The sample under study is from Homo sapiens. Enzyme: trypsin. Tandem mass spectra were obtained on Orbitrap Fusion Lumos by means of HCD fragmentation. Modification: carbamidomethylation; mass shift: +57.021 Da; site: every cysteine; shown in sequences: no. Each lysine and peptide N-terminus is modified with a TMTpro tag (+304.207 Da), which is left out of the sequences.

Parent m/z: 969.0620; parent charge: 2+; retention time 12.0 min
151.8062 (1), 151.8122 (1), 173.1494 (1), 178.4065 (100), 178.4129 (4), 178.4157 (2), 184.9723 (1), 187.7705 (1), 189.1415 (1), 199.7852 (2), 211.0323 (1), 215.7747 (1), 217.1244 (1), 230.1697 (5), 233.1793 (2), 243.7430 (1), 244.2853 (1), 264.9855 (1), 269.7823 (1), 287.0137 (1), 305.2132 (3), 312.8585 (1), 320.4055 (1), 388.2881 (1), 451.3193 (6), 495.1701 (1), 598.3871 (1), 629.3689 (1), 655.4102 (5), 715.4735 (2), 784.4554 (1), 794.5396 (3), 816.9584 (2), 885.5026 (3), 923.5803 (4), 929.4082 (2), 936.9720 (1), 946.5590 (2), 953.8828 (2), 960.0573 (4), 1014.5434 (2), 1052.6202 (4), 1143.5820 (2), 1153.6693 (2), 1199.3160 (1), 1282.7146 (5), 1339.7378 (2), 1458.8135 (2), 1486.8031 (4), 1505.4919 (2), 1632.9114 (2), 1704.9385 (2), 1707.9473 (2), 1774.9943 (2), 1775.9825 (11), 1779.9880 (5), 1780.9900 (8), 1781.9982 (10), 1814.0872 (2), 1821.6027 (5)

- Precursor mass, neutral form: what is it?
  1936.109 Da, calculated as (m/z − 1.00728) × 2.

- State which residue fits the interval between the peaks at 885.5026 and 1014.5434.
  It works out to 129.0408, which fits glutamate (E) (residue mass 129.0426).

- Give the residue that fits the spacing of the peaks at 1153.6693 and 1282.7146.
  Difference 129.0453, in line with glutamate (E) (residue mass 129.0426).

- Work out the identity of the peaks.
  y1 = 451.3193; y2 = 598.3871; y3 = 655.4102; y4 = 784.4554; y5 = 885.5026; y6 = 1014.5434; y7 = 1143.5820; b2 = 794.5396; b3 = 923.5803; b4 = 1052.6202; b5 = 1153.6693; b6 = 1282.7146; b7 = 1339.7378; b8 = 1486.8031; a8 = 1458.8135; prec-H2O 2+ = 960.0573; intact tag = 305.2132

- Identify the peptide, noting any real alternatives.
  GKEETEGFK [firm]

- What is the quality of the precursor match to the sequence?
  Against the calculated m/z of 969.0616, the error is +0.4 ppm.

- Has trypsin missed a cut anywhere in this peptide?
  1, on the C-terminal side of K2.

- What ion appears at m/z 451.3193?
  m/z 451.3193 represents y1, namely the last residue (K), charge 1+.